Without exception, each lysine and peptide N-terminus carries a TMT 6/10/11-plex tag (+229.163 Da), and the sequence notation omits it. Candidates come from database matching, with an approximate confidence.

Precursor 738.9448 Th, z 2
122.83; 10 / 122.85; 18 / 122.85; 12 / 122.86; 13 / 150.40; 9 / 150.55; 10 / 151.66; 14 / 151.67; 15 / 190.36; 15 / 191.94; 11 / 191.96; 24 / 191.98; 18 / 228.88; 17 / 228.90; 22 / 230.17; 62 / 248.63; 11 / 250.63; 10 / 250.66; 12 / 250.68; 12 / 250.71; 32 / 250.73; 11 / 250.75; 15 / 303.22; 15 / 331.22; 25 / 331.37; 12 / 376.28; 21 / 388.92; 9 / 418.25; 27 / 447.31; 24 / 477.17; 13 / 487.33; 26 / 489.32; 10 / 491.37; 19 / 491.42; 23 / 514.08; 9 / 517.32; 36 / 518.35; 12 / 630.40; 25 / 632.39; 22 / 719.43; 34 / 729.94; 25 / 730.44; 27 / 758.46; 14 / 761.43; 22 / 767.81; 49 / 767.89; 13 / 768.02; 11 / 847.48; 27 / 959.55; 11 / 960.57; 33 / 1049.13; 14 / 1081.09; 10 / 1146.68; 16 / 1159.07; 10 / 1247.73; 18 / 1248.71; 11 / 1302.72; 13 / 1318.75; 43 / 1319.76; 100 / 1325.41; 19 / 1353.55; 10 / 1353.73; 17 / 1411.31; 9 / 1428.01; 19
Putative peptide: TSVLQSNAAK
Assignment confidence: confident
PTMs: only the fixed ones | Calculated monoisotopic mass: 1475.8713 Da | Precursor error: +2.5 ppm | Cleavages seen: 9 of 9 | Measured neutral mass: 1475.875 Da
Assignments: 376.28 y1 | 447.31 y2 | 518.35 y3 | 632.39 y4 | 719.43 y5 | 847.48 y6 | 960.57 y7 | 1146.68 y9 | 331.22 b1 | 418.25 b2 | 517.32 b3 | 630.40 b4 | 758.46 b5 | 959.55 b7 | 303.22 a1 | 489.32 a3 | 729.94 precursor-H2O++ | 230.17 whole tag | 730.44 precursor-H2O++ iso1

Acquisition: The material is from Lacticaseibacillus rhamnosus. Experimental condition: strain: BS-Pro-8 (KCTC 15876BP); material: bacterial vesicles (extracellular vesicles and cell-derived vesicles, pooled); method: TMT 6-plex, nano-LC C18, Orbitrap Exploris 480; tmt channels: extracellular vesicles and cell-derived vesicles. Protein cleavage by trypsin. Note that fragmentation was by HCD.